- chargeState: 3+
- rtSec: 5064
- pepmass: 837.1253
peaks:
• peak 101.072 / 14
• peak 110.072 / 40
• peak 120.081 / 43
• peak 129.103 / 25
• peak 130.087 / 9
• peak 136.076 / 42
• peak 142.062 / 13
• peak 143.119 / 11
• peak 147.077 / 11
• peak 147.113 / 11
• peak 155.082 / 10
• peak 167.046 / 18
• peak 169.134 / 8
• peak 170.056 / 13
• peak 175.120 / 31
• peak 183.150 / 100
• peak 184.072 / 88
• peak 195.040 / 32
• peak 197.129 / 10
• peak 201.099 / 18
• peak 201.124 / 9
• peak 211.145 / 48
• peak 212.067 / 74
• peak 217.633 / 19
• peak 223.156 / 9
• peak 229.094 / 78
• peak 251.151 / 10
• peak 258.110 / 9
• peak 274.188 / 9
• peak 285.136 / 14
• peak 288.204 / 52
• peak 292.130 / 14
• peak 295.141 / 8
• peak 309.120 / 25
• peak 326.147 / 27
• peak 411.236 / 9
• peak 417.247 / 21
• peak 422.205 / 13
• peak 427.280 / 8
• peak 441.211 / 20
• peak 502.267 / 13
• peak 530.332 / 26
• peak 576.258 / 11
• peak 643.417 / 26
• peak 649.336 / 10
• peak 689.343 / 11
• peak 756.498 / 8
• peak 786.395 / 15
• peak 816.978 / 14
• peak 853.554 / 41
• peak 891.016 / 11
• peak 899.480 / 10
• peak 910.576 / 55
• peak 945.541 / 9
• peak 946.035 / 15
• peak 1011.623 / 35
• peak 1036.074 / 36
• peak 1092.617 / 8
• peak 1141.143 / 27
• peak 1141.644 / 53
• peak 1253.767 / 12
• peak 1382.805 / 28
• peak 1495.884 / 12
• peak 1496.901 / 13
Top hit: NNPIYQFHIEK(gg)TGPLLIELR
Match probability: 0.99
Modified residues: a diglycine remnant of ubiquitin on K11
Elemental formula: C115H181N31O32
Theoretical neutral mass: 2508.3489 Da
Bond coverage: 16 of 19
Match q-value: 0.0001
Source protein: Calpain-7 (CAPN7, Q9Y6W3)
Residues: 713-732
Species: Homo sapiens
Neutral mass: 2508.354 Da
Residues the ladder does not order: Y5-F7
Ions assigned: Q immonium at 101.072, H immonium at 110.072, F immonium at 120.081, Y immonium at 136.076, int GP at 155.082, y1 at 175.120, int PI-28 at 183.150, a2 at 201.099, int PI at 211.145, b2-17 at 212.067, int HI-28 at 223.156, b2 at 229.094, int HI at 251.151, int FH at 285.136, y2 at 288.204, int YQ at 292.130, b3-17 at 309.120, b3 at 326.147, y3 at 417.247, b4-17 at 422.205, y7^2 at 427.280, int PIYQ at 502.267, y4 at 530.332, int YQFH at 576.258, y5 at 643.417, int PIYQF at 649.336, y6 at 756.498, int PIYQFH at 786.395, y13^2 at 816.978, y7 at 853.554, y8 at 910.576, y15-18^2 at 945.541, y15-17^2 at 946.035, y9 at 1011.623, y16^2 at 1036.074, y17^2 at 1092.617, y18^2 at 1141.143, y18^2 M+1 at 1141.644, y10 at 1253.767, y11 at 1382.805, y12 at 1495.884

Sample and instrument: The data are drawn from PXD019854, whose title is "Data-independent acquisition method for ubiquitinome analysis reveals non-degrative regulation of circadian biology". The sample was prepared from Homo sapiens. Experimental condition: strain: U2OS; material: cells; treatment: MG132 (proteasome inhibitor); dose: 10 µM; time: 4 h; medium: DMEM with 10% fetal bovine serum; extract: diGly (K-ε-GG) antibody enrichment; fraction: pool P1. Enzymatic digestion was performed using trypsin. These are HCD spectra acquired on Q Exactive.